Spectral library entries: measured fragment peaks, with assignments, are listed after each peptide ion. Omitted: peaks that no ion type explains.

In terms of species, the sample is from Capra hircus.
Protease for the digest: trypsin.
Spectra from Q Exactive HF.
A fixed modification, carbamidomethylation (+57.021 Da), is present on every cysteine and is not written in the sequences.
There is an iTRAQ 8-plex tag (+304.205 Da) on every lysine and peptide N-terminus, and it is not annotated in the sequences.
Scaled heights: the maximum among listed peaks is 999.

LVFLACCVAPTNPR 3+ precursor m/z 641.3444
133.043	545	Imm-C(cam)
175.120	456	y(1)
255.148	264	y(2)-NH3
369.186	252	y(3)-NH3
418.291	568	b(1)
517.362	867	b(2)
584.319	489	y(5)
655.349	573	y(6)
664.433	999	b(3)
754.410	358	y(7)
777.513	473	b(4)
914.459	327	y(8)
Assignment confidence: high, 99%